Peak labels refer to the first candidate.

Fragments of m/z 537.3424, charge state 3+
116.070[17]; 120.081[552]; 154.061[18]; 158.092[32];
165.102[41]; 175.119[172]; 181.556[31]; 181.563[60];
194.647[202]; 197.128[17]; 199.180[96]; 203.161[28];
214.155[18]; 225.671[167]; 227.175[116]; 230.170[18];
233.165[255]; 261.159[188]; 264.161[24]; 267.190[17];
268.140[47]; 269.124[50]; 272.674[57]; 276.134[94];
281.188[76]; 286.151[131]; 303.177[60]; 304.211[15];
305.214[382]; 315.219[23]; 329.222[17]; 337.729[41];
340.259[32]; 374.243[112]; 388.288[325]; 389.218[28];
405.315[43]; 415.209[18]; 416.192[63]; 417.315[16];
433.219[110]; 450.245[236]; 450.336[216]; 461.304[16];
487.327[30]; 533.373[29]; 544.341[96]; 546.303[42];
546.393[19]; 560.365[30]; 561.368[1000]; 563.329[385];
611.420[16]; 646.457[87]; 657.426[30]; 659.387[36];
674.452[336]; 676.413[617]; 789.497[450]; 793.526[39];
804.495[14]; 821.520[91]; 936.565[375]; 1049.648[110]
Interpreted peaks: [(120.081, "imm(F)"), (158.092, "y1-NH3"), (175.119, "y1"), (199.180, "int. IL-CO"), (227.175, "int. IL"), (233.165, "int. IF-CO"), (261.159, "int. IF"), (272.674, "b2-NH3++"), (276.134, "int. FQ"), (281.188, "b2++"), (286.151, "y2-NH3"), (303.177, "y2"), (305.214, "tag ion"), (337.729, "b3++"), (340.259, "int. ILL"), (374.243, "int. IFI"), (389.218, "int. QIF"), (405.315, "a1"), (433.219, "y3-NH3"), (450.245, "y3"), (487.327, "int. IFIL"), (533.373, "a2"), (544.341, "b2-NH3"), (546.303, "y4-NH3"), (561.368, "b2"), (563.329, "y4"), (646.457, "a3"), (657.426, "b3-NH3"), (659.387, "y5-NH3"), (674.452, "b3"), (676.413, "y5"), (789.497, "y6"), (793.526, "a4"), (804.495, "b4-NH3"), (821.520, "b4"), (936.565, "y7"), (1049.648, "y8")]
Best match: [+304.2071]-KQIFILLFQR
Match confidence: 0.80
Alternative assignments: K[+304.2071]QIFILLFQR (confidence 0.20)
Same sequence; the site is what is uncertain.
Measured neutral mass: 1609.005 Da

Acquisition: Organism of origin: Homo sapiens. Recorded for this sample: strain: HEK293T; material: cell lysate; extract: DBIA-labelled cysteine peptides, streptavidin enrichment. Digestion was done with trypsin. The peptide ions were fragmented by HCD; the mass spectrometer was Orbitrap Eclipse.